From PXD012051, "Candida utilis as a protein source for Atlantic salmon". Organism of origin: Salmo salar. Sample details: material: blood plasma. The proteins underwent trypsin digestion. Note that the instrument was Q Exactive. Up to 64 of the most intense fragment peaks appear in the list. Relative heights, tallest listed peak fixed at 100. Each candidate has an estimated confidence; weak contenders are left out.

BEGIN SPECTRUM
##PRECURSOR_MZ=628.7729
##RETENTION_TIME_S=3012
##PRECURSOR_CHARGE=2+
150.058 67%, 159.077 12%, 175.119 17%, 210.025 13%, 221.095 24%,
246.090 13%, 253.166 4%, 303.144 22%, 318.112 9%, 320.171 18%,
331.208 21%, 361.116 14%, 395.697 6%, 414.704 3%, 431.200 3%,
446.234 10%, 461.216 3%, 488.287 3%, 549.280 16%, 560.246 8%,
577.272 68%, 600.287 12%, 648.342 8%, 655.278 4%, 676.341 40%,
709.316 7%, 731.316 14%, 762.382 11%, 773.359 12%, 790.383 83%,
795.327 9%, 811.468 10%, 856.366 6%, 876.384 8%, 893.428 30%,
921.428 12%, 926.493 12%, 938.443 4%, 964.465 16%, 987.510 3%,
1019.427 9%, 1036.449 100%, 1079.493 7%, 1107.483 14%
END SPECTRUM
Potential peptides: {"YRQEVNMDAM": "99%"}
PTMs: none; Monoisotopic mass: 1255.5325 Da; Precursor mass error: -1.0 ppm; Intensity explained: 75%; Peptide ends: one end was not made by the enzyme; Stretches of unproven order: Y1-R2, Q3-E4
Matched peaks: 150.06 (y1+), 221.10 (y2+), 246.09 (int. NM), 303.14 (b2-NH3+), 318.11 (y3-H2O+), 320.17 (b2+), 361.12 (int. NMD), 395.70 (b6++), 431.20 (b3-NH3+), 461.22 (b7++), 549.28 (a4+), 560.25 (b4-NH3+), 577.27 (b4+), 648.34 (a5+), 676.34 (b5+), 773.36 (b6-NH3+), 790.38 (b6+), 893.43 (a7+), 921.43 (b7+), 1019.43 (b8-NH3+), 1036.45 (b8+), 1079.49 (a9+), 1107.48 (b9+)